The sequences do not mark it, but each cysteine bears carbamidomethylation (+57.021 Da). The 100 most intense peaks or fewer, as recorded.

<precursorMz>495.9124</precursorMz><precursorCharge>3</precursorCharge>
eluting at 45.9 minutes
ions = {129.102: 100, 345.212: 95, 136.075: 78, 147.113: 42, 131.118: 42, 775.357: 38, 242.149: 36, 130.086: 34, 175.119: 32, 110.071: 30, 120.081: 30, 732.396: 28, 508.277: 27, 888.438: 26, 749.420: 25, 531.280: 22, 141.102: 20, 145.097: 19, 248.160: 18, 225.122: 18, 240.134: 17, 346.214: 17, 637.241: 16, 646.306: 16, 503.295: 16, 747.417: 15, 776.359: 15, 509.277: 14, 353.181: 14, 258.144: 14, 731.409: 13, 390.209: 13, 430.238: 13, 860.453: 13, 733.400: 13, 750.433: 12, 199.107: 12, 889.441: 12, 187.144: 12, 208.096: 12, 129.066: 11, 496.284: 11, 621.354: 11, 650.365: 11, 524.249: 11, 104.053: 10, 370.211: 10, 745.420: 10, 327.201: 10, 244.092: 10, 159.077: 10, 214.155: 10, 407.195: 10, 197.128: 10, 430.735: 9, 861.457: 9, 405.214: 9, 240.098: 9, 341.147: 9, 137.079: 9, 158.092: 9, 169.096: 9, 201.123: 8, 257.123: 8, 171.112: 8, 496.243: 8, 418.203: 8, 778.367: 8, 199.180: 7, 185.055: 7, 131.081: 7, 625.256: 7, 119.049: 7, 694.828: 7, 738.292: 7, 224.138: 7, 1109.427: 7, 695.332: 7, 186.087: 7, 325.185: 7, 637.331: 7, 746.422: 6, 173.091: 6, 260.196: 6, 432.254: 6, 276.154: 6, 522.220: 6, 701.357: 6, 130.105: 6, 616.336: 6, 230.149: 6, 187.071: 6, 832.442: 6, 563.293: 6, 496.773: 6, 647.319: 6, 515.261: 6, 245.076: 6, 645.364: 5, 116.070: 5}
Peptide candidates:
* PAGDEKIEDLNER, 90%
Molecular formula: C61H100N18O25; Theoretical neutral mass: 1484.7107 Da; Matched intensity: 15%; Bonds covered: 9 of 12; Species: Mytilus edulis; Precursor neutral mass: 1484.715 Da
Ions assigned: 141.10 is a2, 158.09 is y1-17, 169.10 is b2, 175.12 is y1, 341.15 is b4, 418.20 is y3, 531.28 is y4, 646.31 is y5, 694.83 is y12^2, 695.33 is y12^2+i, 775.36 is y6, 776.36 is y6+i, 888.44 is y7, 889.44 is y7+i
Further peaks fit a co-eluting peptide: YSKEDDLDDMEK (3+), giving 147.11 is y1, 276.15 is y2, 407.20 is y3, 522.22 is y4, 738.29 is b6, 1109.43 is y9

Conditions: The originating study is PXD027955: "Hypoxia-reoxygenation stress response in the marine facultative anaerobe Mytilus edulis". Organism(s): Mytilus edulis. Conditions of this sample: material: digestive gland mitochondria; extract: phosphoprotein enrichment; treatment: hypoxia-reoxygenation (10 min anoxia, 15 min reoxygenation). The protease here was trypsin. Spectra from Q Exactive.